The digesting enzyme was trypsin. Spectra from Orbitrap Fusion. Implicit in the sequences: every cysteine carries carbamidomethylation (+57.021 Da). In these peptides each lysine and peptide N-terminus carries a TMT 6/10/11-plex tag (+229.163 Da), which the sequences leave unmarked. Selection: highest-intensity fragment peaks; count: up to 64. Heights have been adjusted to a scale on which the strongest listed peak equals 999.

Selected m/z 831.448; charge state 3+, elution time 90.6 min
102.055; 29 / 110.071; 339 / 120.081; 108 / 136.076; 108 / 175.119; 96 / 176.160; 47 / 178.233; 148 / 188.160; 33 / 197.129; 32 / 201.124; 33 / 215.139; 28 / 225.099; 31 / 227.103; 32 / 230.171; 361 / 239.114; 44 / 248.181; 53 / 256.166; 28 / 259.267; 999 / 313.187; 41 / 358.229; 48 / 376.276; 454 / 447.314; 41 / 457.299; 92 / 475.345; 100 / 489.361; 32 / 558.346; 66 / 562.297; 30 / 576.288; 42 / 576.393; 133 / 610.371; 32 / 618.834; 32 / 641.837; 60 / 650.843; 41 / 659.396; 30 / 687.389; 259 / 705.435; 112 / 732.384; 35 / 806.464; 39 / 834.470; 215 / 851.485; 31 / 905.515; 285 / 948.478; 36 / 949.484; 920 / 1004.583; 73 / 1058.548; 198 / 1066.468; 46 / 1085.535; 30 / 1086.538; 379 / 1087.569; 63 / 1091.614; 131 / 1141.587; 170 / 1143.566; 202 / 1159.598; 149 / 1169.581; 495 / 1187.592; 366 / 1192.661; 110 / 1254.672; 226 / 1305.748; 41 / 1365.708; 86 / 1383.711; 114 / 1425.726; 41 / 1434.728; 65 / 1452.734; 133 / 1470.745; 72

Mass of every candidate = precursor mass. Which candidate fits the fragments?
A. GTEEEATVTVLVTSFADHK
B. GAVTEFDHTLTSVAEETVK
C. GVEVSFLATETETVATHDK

GAVTEFDHTLTSVAEETVK, labeled B. Series b and y, matched ions: 1 for A, 17 for B and 1 for C.

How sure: very strong
What each peak is: 102.055 (E immonium); 110.071 (H immonium); 120.081 (F immonium); 197.129 (internal TL-H2O); 201.124 (internal VT); 215.139 (internal TL); 230.171 (whole tag); 239.114 (internal HT); 358.229 (b2); 376.276 (y1); 457.299 (b3); 475.345 (y2); 558.346 (b4); 576.393 (y3); 641.837 (b10-H2O++); 650.843 (b10++); 659.396 (a5); 687.389 (b5); 705.435 (y4); 905.515 (y6); 949.484 (b7); 1004.583 (y7); 1058.548 (a8); 1086.538 (b8); 1091.614 (y8); 1159.598 (a9); 1169.581 (b9-H2O); 1187.592 (b9); 1192.661 (y9); 1305.748 (y10); 1383.711 (b11-H2O); 1470.745 (b12-H2O)